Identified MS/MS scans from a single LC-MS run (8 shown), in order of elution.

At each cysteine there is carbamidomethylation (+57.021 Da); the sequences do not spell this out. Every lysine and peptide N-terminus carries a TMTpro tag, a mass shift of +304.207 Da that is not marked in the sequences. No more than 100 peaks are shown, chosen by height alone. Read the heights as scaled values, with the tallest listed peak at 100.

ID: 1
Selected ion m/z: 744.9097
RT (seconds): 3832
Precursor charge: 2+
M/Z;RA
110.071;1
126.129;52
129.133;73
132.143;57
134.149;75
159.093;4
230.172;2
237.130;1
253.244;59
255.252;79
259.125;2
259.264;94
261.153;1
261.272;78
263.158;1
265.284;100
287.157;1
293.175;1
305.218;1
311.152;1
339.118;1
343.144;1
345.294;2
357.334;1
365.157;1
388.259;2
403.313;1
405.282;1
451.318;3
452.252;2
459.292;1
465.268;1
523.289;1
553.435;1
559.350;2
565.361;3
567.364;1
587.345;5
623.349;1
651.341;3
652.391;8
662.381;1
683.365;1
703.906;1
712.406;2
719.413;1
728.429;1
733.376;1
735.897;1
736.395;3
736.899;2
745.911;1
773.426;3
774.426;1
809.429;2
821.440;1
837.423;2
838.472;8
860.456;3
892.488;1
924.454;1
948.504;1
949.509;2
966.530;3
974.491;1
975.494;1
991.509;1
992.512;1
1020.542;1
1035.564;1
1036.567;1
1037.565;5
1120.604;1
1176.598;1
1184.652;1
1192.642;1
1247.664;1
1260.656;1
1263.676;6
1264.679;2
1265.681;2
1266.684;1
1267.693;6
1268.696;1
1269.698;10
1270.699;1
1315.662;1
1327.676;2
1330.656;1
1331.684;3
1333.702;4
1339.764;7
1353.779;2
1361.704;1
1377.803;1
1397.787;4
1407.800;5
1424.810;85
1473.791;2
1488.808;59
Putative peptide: M(+15.99)AQWSNK (90%)
Calculated mass: 1487.8052 Da | Intensity explained: 39% | Bond coverage: 6 of 6 | Observed mass: 1487.805 Da
Assignments:
451.32 y1
565.36 y2
652.39 y3
838.47 y4
966.53 y5
1037.57 y6
452.25 b1
523.29 b2
651.34 b3
837.42 b4
924.45 b5
821.44 y4-NH3
949.51 y5-NH3
1020.54 y6-NH3
587.35 b3-CH4SO
773.43 b4-CH4SO
860.46 b5-CH4SO
623.35 a3
809.43 a4
735.90 parent-H2O^2
736.40 parent-NH3^2
1488.81 parent
159.09 immonium W
126.13 reporter ion
129.13 reporter ion
132.14 reporter ion
134.15 reporter ion
736.90 parent-NH3^2 M+1
774.43 b4-CH4SO M+1

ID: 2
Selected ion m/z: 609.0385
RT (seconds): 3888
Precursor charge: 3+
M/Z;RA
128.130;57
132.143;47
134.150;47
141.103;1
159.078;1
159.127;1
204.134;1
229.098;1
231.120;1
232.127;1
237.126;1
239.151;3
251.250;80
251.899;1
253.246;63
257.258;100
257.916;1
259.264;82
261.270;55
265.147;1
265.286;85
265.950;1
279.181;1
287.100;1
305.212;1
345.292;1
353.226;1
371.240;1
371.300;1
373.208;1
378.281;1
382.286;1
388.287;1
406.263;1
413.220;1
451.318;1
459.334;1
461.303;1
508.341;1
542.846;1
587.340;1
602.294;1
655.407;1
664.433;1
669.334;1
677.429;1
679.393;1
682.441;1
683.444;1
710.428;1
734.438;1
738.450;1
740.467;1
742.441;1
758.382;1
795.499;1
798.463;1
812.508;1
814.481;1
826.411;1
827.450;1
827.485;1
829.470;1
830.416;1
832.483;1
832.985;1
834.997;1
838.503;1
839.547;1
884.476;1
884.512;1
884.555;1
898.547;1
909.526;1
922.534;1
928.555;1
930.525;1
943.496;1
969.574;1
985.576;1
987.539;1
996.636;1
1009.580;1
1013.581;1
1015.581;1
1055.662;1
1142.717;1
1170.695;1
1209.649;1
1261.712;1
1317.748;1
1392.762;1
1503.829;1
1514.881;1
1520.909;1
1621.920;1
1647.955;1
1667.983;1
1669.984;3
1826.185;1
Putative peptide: TKGTSSFGK (90%)
Calculated mass: 1824.0927 Da | Intensity explained: 24% | Bond coverage: 8 of 8 | Observed mass: 1824.094 Da
Assignments:
451.32 y1
508.34 y2
655.41 y3
742.44 y4
829.47 y5
930.53 y6
987.54 y7
710.43 y8^2
406.26 b1
996.64 b4
1170.70 b6
1317.75 b7
679.39 b8-NH3^2
305.21 tag ion
128.13 reporter ion
132.14 reporter ion
134.15 reporter ion

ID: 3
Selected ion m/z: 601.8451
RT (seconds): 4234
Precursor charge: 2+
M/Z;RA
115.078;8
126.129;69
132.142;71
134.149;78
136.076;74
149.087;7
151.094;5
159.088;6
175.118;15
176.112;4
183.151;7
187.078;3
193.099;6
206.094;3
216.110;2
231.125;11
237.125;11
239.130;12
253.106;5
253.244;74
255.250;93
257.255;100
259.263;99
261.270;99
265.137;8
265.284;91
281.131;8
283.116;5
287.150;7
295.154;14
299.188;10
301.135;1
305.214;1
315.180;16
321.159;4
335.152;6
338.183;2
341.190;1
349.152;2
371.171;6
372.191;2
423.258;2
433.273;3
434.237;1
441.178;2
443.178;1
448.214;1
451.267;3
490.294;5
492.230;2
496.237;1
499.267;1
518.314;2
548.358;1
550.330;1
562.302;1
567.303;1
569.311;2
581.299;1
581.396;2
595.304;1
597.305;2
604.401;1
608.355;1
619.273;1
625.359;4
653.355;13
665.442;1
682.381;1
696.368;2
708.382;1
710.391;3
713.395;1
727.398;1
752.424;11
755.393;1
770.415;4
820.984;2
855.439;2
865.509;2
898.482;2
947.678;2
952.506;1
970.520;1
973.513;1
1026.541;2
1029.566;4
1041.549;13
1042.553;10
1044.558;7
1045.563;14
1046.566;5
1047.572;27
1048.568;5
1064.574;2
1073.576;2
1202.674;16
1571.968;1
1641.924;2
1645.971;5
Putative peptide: QGYVIYR (90%)
Calculated mass: 1201.6780 Da | Intensity explained: 30% | Bond coverage: 6 of 6 | Observed mass: 1201.676 Da
Assignments:
175.12 y1
338.18 y2
451.27 y3
550.33 y4
713.40 y5
770.42 y6
433.27 b1
490.29 b2
653.36 b3
752.42 b4
865.51 b5
321.16 y2-NH3
434.24 y3-NH3
696.37 y5-NH3
625.36 a3
1202.67 parent
136.08 immonium Y
305.21 tag ion
126.13 reporter ion
132.14 reporter ion
134.15 reporter ion

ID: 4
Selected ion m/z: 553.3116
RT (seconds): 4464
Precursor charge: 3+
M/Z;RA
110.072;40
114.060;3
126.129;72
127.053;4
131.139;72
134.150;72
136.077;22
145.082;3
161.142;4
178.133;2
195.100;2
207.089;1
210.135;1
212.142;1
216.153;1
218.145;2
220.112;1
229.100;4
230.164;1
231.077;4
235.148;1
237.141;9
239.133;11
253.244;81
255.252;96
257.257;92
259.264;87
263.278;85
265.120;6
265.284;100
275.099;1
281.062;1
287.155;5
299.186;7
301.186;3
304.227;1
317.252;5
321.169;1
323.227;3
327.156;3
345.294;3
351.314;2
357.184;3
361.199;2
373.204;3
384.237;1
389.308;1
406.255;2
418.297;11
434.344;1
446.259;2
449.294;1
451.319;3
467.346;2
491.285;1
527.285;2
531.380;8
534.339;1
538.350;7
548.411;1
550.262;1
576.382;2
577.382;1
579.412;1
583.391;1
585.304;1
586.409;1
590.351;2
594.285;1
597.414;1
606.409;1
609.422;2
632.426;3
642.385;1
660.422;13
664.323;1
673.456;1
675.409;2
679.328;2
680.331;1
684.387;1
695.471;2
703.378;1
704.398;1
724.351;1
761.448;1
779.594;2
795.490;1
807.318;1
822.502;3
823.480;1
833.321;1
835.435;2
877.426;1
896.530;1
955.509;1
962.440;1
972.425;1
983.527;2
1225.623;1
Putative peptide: LIEYCHSK (90%)
Calculated mass: 1656.9155 Da | Intensity explained: 32% | Bond coverage: 7 of 7 | Observed mass: 1656.913 Da
Assignments:
451.32 y1
538.35 y2
675.41 y3
835.44 y4
418.30 b1
531.38 b2
660.42 b3
823.48 b4
632.43 a3
795.49 a4
110.07 immonium H
136.08 immonium Y
126.13 reporter ion
131.14 reporter ion
134.15 reporter ion

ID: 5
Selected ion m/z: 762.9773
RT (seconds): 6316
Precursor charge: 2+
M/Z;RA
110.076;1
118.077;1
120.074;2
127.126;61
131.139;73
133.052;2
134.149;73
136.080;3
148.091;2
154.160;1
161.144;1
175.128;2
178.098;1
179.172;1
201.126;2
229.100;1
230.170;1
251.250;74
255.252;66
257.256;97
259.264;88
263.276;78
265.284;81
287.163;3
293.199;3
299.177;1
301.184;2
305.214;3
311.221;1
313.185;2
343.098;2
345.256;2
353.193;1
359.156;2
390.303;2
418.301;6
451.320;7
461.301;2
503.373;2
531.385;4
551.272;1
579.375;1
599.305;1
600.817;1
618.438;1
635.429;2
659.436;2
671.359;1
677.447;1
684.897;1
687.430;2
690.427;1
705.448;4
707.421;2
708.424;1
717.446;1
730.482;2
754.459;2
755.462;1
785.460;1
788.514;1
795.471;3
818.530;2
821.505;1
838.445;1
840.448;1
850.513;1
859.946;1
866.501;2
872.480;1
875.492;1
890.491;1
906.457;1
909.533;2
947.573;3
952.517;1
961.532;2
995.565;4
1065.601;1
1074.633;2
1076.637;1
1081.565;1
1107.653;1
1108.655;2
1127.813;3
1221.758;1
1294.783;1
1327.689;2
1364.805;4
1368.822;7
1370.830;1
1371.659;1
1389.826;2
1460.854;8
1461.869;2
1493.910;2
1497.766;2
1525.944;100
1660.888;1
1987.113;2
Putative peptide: LIQACALK (90%)
Calculated mass: 1523.9355 Da | Intensity explained: 26% | Bond coverage: 7 of 7 | Source protein: Leucine-rich PPR motif-containing protein, mitochondrial (Lrpprc, G3GV47) | Taxon: Cricetulus griseus | Observed mass: 1523.940 Da
Assignments:
451.32 y1
635.43 y3
795.47 y4
866.50 y5
1107.65 y7
418.30 b1
531.39 b2
659.44 b3
730.48 b4
890.49 b5
961.53 b6
1074.63 b7
390.30 a1
754.46 parent-NH3^2
305.21 tag ion
127.13 reporter ion
131.14 reporter ion
134.15 reporter ion

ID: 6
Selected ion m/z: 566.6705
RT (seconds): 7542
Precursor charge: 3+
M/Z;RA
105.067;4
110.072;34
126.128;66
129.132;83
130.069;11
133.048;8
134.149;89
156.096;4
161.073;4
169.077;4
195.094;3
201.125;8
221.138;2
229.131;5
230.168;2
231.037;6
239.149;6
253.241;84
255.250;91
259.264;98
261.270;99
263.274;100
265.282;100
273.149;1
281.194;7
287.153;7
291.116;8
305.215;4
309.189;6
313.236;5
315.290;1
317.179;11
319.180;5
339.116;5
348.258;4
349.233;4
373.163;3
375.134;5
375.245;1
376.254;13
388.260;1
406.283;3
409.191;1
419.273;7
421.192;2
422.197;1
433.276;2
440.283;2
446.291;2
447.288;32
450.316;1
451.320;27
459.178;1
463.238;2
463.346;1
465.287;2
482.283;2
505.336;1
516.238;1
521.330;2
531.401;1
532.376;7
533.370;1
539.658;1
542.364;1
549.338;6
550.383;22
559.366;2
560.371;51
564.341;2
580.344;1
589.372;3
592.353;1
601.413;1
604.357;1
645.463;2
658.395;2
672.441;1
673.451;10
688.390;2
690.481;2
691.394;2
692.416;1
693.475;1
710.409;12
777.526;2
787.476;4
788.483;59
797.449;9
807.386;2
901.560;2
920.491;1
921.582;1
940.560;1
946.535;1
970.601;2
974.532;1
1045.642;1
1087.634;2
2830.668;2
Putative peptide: AALLDISCVK (90%)
Calculated mass: 1697.0043 Da | Intensity explained: 38% | Bond coverage: 9 of 9 | Observed mass: 1696.990 Da
Assignments:
451.32 y1
550.38 y2
710.41 y3
797.45 y4
376.25 b1
447.29 b2
560.37 b3
673.45 b4
788.48 b5
901.56 b6
533.37 y2-NH3
542.36 b3-H2O
970.60 b7-H2O
348.26 a1
532.38 a3
645.46 a4
305.22 tag ion
126.13 reporter ion
129.13 reporter ion
134.15 reporter ion

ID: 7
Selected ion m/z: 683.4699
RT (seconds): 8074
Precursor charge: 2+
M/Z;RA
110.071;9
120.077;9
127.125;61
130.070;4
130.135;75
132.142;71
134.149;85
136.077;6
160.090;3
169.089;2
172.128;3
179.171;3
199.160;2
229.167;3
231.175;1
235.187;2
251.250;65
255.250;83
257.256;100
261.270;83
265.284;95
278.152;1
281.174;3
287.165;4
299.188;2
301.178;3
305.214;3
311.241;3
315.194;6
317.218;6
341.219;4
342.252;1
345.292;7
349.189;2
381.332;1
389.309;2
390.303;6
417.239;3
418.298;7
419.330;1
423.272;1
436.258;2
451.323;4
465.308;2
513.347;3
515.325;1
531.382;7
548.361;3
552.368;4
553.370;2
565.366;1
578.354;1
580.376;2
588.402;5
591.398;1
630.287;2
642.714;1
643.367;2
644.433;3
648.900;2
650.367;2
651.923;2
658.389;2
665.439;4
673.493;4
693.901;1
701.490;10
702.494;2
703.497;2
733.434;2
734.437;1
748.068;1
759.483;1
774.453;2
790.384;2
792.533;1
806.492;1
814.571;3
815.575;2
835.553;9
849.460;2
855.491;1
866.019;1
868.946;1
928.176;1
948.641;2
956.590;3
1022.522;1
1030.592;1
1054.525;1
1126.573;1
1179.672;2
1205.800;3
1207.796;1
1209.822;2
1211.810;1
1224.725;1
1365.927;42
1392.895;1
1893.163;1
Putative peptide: LLGIITK (90%)
Calculated mass: 1364.9252 Da | Intensity explained: 40% | Bond coverage: 6 of 6 | Observed mass: 1364.925 Da
Assignments:
451.32 y1
552.37 y2
835.55 y5
948.64 y6
418.30 b1
531.38 b2
588.40 b3
701.49 b4
814.57 b5
390.30 a1
673.49 a4
1365.93 parent
305.21 tag ion
127.13 reporter ion
130.14 reporter ion
132.14 reporter ion
134.15 reporter ion
553.37 y2 M+1
702.49 b4 M+1
703.50 b4 M+2
815.58 b5 M+1

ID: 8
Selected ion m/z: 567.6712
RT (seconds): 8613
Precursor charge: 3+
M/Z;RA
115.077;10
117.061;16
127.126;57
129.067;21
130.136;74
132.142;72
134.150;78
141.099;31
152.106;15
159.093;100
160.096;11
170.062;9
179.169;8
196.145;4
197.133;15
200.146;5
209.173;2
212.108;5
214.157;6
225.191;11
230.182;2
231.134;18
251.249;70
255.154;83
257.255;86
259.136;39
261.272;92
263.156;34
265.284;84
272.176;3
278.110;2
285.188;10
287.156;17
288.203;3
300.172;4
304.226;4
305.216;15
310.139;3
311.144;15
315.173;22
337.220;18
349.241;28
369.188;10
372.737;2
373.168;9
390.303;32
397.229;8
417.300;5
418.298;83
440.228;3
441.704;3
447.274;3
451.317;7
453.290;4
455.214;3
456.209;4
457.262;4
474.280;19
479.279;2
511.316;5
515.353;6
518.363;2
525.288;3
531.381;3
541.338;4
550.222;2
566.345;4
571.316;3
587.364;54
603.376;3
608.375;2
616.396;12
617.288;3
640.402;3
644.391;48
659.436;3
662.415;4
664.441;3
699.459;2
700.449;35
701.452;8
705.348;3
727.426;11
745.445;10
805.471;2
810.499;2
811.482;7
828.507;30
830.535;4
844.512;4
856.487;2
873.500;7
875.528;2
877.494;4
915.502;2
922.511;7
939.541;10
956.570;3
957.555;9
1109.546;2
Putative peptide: LPETQQLLWLR (99%)
Calculated mass: 1699.9946 Da | Intensity explained: 46% | Bond coverage: 9 of 10 | Observed mass: 1699.992 Da
Assignments:
288.20 y2
474.28 y3
587.36 y4
700.45 y5
828.51 y6
956.57 y7
418.30 b1
515.35 b2
644.39 b3
745.45 b4
873.50 b5
457.26 y3-NH3
811.48 y6-NH3
939.54 y7-NH3
727.43 b4-H2O
856.49 b5-NH3
390.30 a1
616.40 a3
456.21 int(PETQ)
159.09 immonium W
305.22 tag ion
127.13 reporter ion
130.14 reporter ion
132.14 reporter ion
134.15 reporter ion
160.10 immonium W M+1
701.45 y5 M+1

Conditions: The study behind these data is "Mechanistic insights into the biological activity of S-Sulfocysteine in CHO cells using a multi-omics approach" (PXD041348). Derived from Cricetulus griseus. Sample details: run type: fraction series; strain: CHO-K1 GS; material: cells; extract: tryptic peptides, high pH reversed-phase fraction; fraction: fraction 4. The digestion used trypsin. The experiment used timsTOF Pro as its mass spectrometer.